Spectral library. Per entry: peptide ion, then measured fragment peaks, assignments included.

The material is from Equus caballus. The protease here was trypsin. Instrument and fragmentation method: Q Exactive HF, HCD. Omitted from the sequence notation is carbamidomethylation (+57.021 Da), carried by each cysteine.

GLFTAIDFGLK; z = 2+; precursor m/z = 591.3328
129.102 99 y1-18
130.087 74 y1-17
136.075 98
143.118 720 a2
147.112 273 y1
155.119 83
157.133 135 internal AI-28
159.092 96
171.113 266 b2
175.118 98
176.107 110
185.129 146 internal AI
197.128 60
201.124 60
217.100 56
221.128 279 internal FT-28
228.148 184
228.180 508
231.113 142 internal FT-18
249.123 256 internal FT
254.150 239
254.184 73
260.196 91 y2
273.158 71
282.181 134
294.180 103
302.150 137
317.219 272 y3
318.181 187 b3
339.239 155
353.222 75
367.234 230
377.196 83
401.213 126 b4-18
450.262 108
464.286 462 y4
466.302 164
485.779 133
497.274 129 y9-18^2
505.256 283
520.801 88
530.259 64
542.317 67
557.143 56
579.314 401 y5
582.331 81 p-18^2
618.339 822
692.397 562 y6
706.361 84
717.409 546
720.426 72
763.435 999 y7
830.492 148
840.369 56
846.461 66
864.481 980 y8
874.462 149
899.514 277
921.480 246
970.558 108
993.550 137
1003.311 63
1011.547 396 y9
1209.030 60
Probability: 99%

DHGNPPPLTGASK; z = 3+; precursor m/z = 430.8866
98.984 165
102.054 106
110.071 139 Imm-H
129.102 538 y1-18
130.086 150 y1-17
133.043 278
136.075 568
140.107 93
145.097 271
147.112 336 y1
157.096 117
158.092 308
159.076 105
159.091 118
173.055 85
173.091 181 y4-17^2
175.119 441
185.164 127
187.144 118
197.128 108
199.179 137
204.134 618
208.952 99
215.139 132
216.139 100
228.168 754
234.144 105 y2
246.127 999
253.094 146 b2
271.175 210
274.122 254
282.143 90
288.202 176
301.123 109 b6-17^2
309.633 83 b6^2
317.217 167
340.197 146
359.027 96
361.026 365
362.200 114 y4
365.690 171
390.223 97
396.168 86
413.195 105
414.181 83
424.158 834 b4
463.251 317 y5
488.280 87
504.182 126 b5-17
521.208 549 b5
576.332 140 y6
604.277 83
612.349 104
617.344 120
633.317 106
646.341 141
673.389 481 y7
674.382 101
688.366 313
689.359 111
696.279 162
697.269 112
730.357 91
747.388 142
Probability: 99%

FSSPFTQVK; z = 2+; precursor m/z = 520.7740
110.071 20
120.081 999 Imm-F
129.102 53 y1-18
130.086 44 y1-17
139.087 36
147.113 87 y1
157.061 25
157.097 64 internal SP-28
159.092 62
162.091 79
167.082 31 internal SP-18
185.092 46 internal SP
189.103 37
207.113 326 a2
217.097 323 b2-18
217.132 40 internal PF-28
228.156 25
230.113 38 internal TQ
232.113 29
235.108 121 b2
245.129 35 internal PF
246.128 29
246.181 46 y2
260.108 48
263.139 27
274.118 26
304.129 132 b3-18
314.150 49
328.166 21 internal PFT-18
329.179 22
346.174 26 internal PFT
351.704 29
356.230 24 y3-18
357.218 28
359.702 38
360.208 186 y6^2
360.710 377
374.242 48 y3
394.719 54 y7-18^2
395.220 146
403.727 27 y7^2
404.225 64
456.226 24
474.236 70 internal PFTQ
475.298 150
476.295 134
544.263 22
546.314 24
561.267 31
573.305 37 internal PFTQV
574.307 66
622.357 134 y5
623.359 210
633.341 24
661.341 36
702.400 26
719.409 207 y6
720.412 483
789.435 40
806.442 98 y7
807.443 312
876.469 26
893.479 53 y8
894.476 253
Probability: 99%

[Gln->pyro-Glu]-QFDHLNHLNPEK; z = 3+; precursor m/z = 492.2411
155.082 74
159.092 136
175.119 27
199.108 42
199.181 448
227.102 75
227.176 161
228.167 99
231.113 62 a2
233.128 103
235.108 31
258.145 34 y2-18
261.124 46
262.140 31
268.167 58
272.172 87
276.101 34
365.192 38
367.234 31
372.190 26
373.211 138 y3
378.716 361
379.218 999
390.197 74
409.231 26
415.684 47
424.196 127
436.253 36
438.192 105 b7^2
461.207 47
470.226 27 y4-17
483.198 56 a4
486.568 49 p-17^3
486.902 58 p-17^3 iso1
487.252 73 y4
489.268 57
511.195 74 b4
517.268 27
543.247 46 b9-17^2
551.756 205 b9^2
567.302 209
592.329 25
600.326 43 y5
600.786 32
602.357 66
603.353 49
610.320 45
611.322 71
624.283 49 b5
646.316 36
659.375 90
660.375 188
698.339 148
738.314 101 b6
739.333 43
756.426 224
757.428 642
759.402 215
848.391 25
872.486 27
875.379 75 b7
884.414 74
885.437 31
1103.515 43
Probability: 99%